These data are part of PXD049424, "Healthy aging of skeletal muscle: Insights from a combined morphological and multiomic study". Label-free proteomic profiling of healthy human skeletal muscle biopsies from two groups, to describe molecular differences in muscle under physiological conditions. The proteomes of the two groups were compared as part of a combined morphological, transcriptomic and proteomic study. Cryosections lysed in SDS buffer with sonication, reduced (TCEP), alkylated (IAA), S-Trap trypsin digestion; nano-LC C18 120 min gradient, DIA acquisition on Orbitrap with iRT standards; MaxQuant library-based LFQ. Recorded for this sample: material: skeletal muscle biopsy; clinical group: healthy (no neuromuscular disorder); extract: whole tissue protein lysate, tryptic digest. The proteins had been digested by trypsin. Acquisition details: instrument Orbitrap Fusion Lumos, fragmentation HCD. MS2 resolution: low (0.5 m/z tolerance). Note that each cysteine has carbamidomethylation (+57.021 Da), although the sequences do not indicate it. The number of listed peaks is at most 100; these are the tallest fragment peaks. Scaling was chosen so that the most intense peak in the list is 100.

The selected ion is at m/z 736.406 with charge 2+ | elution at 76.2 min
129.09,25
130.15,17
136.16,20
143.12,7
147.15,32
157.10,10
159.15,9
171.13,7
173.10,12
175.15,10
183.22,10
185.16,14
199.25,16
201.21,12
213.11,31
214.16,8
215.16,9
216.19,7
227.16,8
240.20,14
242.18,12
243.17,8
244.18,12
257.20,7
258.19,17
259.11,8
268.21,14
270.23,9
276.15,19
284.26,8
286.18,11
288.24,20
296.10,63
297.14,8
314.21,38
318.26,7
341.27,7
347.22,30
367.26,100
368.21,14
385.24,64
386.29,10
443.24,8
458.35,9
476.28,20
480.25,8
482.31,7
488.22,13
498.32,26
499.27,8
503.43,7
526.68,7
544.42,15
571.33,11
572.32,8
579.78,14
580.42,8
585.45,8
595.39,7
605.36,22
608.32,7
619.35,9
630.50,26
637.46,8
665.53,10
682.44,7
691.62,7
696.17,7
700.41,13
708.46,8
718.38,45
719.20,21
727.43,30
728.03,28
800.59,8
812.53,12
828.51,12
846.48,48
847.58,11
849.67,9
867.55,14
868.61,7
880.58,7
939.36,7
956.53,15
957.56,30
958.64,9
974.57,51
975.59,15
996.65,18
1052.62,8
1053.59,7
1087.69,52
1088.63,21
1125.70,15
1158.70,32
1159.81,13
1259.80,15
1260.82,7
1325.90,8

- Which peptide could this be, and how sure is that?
  1. (+27.99)-LATALQKLEEAEK - 0.90

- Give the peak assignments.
  367.26	b4-18
385.24	b4
296.10	b3-18
1087.69	y9
974.57	y8
846.48	y7
718.38	y6
314.21	b3
1158.70	y10
147.15	y1
213.11	b2
347.22	y3
727.43	precursor-18^2
957.56	y8-17
498.32	b5
630.50	y11^2
129.09	y1-18
605.36	y5
719.20	y6+i
1088.63	y9+i
476.28	y4
276.15	y2
996.65	b9
258.19	y2-18
1259.80	y11
975.59	y8+i
544.42	y9^2
956.53	y8-18
1125.70	b10
185.16	a2
368.21	b4-18+i
867.55	b8
700.41	y6-18
1159.81	y10+i
828.51	y7-18
286.18	a3
847.58	y7+i
386.29	b4+i
958.64	y8-17+i
480.25	b5-18
499.27	b5+i
868.61	b8+i
1260.82	y11+i
608.32	b6-18

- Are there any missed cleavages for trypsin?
  Cleavage did not occur after K7; the total is 1.

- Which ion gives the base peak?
  The signal at m/z 367.26 is annotated b4-18: the first 4 residues (LATA), charge 1+ after loss of water.

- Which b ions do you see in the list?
  b2, b3, b4, b5, b8, b9 and b10.

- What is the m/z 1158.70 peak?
  Identity of m/z 1158.70: y10 - the last 10 residues (ALQKLEEAEK), charge 1+.